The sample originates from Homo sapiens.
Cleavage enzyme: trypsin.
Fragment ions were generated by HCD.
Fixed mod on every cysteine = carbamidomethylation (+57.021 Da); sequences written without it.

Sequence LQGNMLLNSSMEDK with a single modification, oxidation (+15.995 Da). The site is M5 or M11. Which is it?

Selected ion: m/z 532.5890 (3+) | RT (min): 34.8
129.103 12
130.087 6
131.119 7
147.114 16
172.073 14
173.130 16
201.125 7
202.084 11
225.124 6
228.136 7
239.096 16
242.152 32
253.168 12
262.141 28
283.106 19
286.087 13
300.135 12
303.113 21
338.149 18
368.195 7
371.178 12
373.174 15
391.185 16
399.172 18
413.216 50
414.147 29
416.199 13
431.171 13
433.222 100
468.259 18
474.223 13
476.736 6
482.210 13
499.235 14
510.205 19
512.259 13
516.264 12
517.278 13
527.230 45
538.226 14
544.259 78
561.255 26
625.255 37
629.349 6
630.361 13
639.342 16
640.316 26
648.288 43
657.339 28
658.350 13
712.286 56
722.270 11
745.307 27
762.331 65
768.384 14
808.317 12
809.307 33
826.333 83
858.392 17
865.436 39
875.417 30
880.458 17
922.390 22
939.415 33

Compatible with b5 at 544.259, y6 at 712.286 and y7 at 826.333: M11. Not compatible: M5. The site of modification is M11; the peptide is LQGNMLLNSSM[+15.9949]EDK.

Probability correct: 99%
Fragment assignments: 129.103 y1-H2O | 130.087 y1-NH3 | 147.114 y1 | 172.073 int(GN) | 202.084 int(NS) | 225.124 b2-NH3 | 228.136 int(LN) | 242.152 b2 | 262.141 y2 | 300.135 int(QGN) | 303.113 int(GNM) | 373.174 y3-H2O | 391.185 y3 | 413.216 b4 | 416.199 int(GNML) | 431.171 int(QGNM) | 474.223 y4-CH4SO | 516.264 a5 | 527.230 b5-NH3 | 538.226 y4 | 544.259 b5 | 561.255 y5-CH4SO | 625.255 y5 | 629.349 a6 | 640.316 b6-NH3 | 648.288 y6-CH4SO | 657.339 b6 | 712.286 y6 | 762.331 y7-CH4SO | 808.317 y7-H2O | 809.307 y7-NH3 | 826.333 y7 | 875.417 y8-CH4SO | 922.390 y8-NH3 | 939.415 y8